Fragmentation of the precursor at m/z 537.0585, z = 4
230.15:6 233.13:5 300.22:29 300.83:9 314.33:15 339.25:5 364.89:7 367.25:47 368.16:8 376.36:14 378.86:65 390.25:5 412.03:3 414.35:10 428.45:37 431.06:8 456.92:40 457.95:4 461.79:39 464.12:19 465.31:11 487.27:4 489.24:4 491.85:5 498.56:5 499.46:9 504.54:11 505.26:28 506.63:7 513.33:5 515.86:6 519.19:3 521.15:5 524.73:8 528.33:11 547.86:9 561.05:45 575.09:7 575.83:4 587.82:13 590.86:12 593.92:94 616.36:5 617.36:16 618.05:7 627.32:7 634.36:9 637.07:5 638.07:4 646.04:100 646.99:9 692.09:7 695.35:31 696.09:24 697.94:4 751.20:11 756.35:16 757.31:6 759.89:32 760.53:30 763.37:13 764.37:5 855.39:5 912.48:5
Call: [+229.1629]-HPYEVGIK[+229.1629]EEEK[+229.1629]
Confidence: 99%
Lower-ranked matches: n/a
Formula: C89[13C]12H160N19[15N]3O28; Backbone bonds with an ion: 10 of 11; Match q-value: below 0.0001; From protein: Peroxisomal bifunctional enzyme (Ehhadh, P07896); Residues: 242-253; Organism: Rattus norvegicus
Peak identities:
- 646.04: y7²⁺
- 593.92: y11³⁺
- 378.86: b4²⁺
- 367.25: b1
- 561.05: y5²⁺
- 456.92: b6²⁺
- 461.79: b8³⁺
- 428.45: b5²⁺
- 759.89: y9²⁺
- 695.35: y8²⁺
- 505.26: y2
- 464.12: b2 or y8³⁺
- 617.36: y6²⁺
- 756.35: b4
- 314.33: b3²⁺
- 376.36: y1
- 763.37: y4
- 590.86: b11³⁺
- 634.36: y3
- 547.86: b10³⁺
- 431.06: y7³⁺
- 368.16: b1 13C
- 692.09: b8²⁺
- 627.32: b3
- 757.31: b4 13C
- 764.37: y4 13C
- 513.33: b7²⁺
- 855.39: b5
- 339.25: a1
- 616.36: y3-H2O
- 912.48: b6
- 487.27: y2-H2O

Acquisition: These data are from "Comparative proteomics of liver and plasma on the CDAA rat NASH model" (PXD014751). Taxon: Rattus norvegicus. Protein cleavage by trypsin. Mass spectrometer Orbitrap Fusion Lumos, fragmentation CID. Fragment masses are of low resolution, good to about 0.5 m/z.